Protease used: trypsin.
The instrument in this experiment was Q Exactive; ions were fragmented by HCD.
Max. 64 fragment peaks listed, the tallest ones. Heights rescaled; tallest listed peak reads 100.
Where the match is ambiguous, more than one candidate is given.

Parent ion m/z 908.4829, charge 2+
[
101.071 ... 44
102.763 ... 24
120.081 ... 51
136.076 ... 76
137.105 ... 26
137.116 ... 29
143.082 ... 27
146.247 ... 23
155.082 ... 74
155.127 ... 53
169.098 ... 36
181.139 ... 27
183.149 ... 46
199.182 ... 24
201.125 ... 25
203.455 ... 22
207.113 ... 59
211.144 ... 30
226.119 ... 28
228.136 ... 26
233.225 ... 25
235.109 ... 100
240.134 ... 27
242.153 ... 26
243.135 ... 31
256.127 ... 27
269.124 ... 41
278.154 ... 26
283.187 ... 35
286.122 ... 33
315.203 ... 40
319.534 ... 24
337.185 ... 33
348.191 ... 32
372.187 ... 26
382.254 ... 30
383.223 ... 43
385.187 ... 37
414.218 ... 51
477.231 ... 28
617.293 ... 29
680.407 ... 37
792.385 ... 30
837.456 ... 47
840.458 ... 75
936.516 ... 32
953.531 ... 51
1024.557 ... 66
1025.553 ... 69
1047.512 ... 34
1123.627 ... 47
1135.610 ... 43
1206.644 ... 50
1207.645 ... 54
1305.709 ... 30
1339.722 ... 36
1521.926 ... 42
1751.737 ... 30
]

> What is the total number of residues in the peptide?
Residues: 16.

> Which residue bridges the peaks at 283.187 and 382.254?
They sit 99.067 apart, and that matches valine (V) (residue mass 99.068).

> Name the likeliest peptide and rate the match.
AYLESEVAISEELVQK[+8.0142] (90%)

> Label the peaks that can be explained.
101.071: imm. Q, 136.076: imm. Y, 137.116: y1-H2O, 155.127: y1, 207.113: a2, 235.109: b2, 283.187: y2, 348.191: b3, 382.254: y3, 477.231: b4, 792.385: b7, 840.458: y7, 936.516: y8-NH3, 953.531: y8, 1024.557: y9, 1025.553: y9 iso1, 1123.627: y10, 1339.722: y12

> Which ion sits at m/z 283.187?
The peak at m/z 283.187 comes from y2, that is, the last 2 residues (QK), charge 1+.